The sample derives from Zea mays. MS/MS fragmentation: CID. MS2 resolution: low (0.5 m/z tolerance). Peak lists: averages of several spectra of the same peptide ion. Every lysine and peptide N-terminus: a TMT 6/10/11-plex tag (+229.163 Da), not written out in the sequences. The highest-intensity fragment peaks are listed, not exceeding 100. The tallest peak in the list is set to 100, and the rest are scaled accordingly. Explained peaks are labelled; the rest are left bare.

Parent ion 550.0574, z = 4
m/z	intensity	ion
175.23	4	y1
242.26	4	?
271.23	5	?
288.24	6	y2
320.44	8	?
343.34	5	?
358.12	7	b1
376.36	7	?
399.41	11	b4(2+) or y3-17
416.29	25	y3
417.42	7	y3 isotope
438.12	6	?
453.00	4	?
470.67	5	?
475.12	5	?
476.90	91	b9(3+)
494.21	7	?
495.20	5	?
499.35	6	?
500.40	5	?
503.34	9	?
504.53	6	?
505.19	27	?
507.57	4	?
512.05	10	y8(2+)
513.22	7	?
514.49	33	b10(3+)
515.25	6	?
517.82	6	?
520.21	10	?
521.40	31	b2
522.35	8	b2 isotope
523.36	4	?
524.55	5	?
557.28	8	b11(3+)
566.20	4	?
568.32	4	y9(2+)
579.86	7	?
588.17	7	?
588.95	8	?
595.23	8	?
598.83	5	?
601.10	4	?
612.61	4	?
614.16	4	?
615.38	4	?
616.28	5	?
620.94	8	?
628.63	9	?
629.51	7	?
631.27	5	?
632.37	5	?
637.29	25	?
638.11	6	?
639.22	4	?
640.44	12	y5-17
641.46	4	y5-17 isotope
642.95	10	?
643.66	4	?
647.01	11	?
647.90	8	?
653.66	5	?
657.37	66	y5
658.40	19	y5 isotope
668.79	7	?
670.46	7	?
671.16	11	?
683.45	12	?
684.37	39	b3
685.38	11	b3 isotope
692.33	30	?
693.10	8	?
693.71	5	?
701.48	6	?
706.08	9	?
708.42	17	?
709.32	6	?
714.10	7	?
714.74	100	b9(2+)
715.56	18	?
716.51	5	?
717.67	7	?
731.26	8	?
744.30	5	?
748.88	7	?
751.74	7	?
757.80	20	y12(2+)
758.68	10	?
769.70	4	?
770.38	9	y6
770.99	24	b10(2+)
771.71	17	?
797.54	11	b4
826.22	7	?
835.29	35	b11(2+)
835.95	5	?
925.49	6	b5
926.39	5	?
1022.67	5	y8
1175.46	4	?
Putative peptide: QYYLQHIHDLQLQIR
P(correct): 0.99
Modified residues: only the fixed ones
Theoretical neutral mass: 2196.2007 Da
Intensity explained: 52%